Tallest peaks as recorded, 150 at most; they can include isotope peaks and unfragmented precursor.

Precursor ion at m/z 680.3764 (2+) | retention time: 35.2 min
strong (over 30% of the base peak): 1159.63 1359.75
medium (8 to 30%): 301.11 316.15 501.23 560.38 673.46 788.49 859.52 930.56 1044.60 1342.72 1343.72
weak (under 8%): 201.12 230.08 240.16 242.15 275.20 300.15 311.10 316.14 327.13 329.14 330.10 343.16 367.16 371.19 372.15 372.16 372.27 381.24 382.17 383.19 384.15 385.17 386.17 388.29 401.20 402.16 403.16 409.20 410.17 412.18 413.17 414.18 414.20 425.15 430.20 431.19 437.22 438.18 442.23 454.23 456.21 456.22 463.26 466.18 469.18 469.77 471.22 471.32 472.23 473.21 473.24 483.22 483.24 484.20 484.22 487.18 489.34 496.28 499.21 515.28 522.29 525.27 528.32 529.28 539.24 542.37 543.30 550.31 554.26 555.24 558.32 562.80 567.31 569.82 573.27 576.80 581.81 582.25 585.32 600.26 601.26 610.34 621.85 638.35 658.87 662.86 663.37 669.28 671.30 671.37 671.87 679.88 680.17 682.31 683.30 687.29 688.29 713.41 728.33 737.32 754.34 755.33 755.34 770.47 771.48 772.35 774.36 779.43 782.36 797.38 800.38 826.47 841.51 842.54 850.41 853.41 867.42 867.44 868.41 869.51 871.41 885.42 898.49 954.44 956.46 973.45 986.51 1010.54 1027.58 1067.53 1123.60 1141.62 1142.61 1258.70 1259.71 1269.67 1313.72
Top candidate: TVDNAADLATLKK
Chance of being right: 99%
Elemental formula: C58H102N16O21; Calculated mass: 1358.7405 Da; Precursor mass error: -1.7 ppm; Backbone bonds with an ion: 11 of 12; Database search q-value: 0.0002; Peptide ends: one end was not made by the enzyme; Stretches of unproven order: none
Labelled peaks:
| m/z | ion |
|---|---|
| 1359.75 | prec |
| 1159.63 | y11 |
| 859.52 | y8 |
| 788.49 | y7 |
| 930.56 | y9 |
| 1044.60 | y10 |
| 501.23 | b5 |
| 560.38 | y5 |
| 673.46 | y6 |
| 301.11 | DNA internal |
| 316.15 | b3 |
| 1142.61 | y11-NH3 |
| 489.34 | y4 |
| 1258.70 | y12 |
| 1141.62 | y11-H2O |
| 671.87 | prec-NH3(2+) |
| 687.29 | b7 |
| 275.20 | y2 |
| 1027.58 | y10-NH3 |
| 430.20 | b4 |
| 484.20 | b5-NH3 |
| 230.08 | DN internal |
| 555.24 | b6-NH3 |
| 388.29 | y3 |
| 473.24 | a5 |
| 688.29 | b7+i |
| 782.36 | b8-H2O |
| 401.20 | DLAT internal |
| 542.37 | y5-H2O |
| 413.17 | b4-NH3 |
| 800.38 | b8 |
| 201.12 | b2 |
| 483.22 | b5-H2O |
| 841.51 | y8-H2O |
| 671.37 | prec-H2O(2+) |
| 412.18 | b4-H2O |
| 770.47 | y7-H2O |
| 853.41 | b9-H2O |
| 771.48 | y7-H2O+i |
| 1259.71 | y12+i |
| 669.28 | b7-H2O |
| 371.19 | AADL internal |
| 871.41 | b9 |
| 1067.53 | b11-H2O |

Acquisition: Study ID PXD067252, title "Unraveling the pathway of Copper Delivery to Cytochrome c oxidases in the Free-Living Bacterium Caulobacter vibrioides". Taxonomy: Caulobacter vibrioides NA1000. The sample: strain: NA1000; material: whole cells. Protease: trypsin. Mass spectrometer used: timsTOF Pro.